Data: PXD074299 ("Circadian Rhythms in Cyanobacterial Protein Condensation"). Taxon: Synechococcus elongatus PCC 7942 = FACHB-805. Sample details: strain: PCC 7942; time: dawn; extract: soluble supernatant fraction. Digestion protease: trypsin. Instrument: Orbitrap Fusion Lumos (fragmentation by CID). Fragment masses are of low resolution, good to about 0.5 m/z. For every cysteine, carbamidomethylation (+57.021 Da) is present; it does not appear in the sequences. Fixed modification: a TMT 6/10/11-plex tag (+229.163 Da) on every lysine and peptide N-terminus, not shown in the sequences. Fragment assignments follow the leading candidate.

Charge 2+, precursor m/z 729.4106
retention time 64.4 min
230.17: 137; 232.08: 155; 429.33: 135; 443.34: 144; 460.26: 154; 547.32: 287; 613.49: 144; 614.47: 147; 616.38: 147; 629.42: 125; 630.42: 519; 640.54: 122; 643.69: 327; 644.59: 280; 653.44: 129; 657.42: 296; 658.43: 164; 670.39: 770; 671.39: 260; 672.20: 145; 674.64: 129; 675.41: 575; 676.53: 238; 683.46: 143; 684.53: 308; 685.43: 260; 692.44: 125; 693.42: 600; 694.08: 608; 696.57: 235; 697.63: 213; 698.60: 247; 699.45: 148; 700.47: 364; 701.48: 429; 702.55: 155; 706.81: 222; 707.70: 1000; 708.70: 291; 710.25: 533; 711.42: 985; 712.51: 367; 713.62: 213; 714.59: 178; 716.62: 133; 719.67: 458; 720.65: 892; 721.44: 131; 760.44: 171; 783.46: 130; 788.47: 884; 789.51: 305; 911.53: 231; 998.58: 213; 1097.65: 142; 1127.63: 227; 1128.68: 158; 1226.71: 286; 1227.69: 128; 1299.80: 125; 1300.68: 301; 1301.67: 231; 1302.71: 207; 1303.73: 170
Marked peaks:
ion	m/z
y2 +GR	232.08
y4 +VE	460.26
y6 +PI	670.39
y7 +I	783.46
y8 +Q	911.53
y10 +SE	1127.63
b3 +TSE	547.32
b4 +Q	675.41
b5 +I	788.47
b7 +PI	998.58
b8 +V	1097.65
b9 +E	1226.71
b4-H2O	657.42
a5	760.44
precursor-H2O 2+	720.65
y6 isotope	671.39
b4 isotope	676.53
b5 isotope	789.51
y10 isotope	1128.68
b9 isotope	1227.69
Top hit: TSEQIPIVEGR (very high, 99%)
Modified residues: only the fixed ones
Molecular formula: C60[13C]4H109N16[15N]O21
Matched intensity: 35%
Protein match: YjbQ family protein (Synpcc7942_0078, Q31S59)
Organism: Synechococcus elongatus
Residues whose order the peaks leave open: S2-E3, P6-I7, G10-R11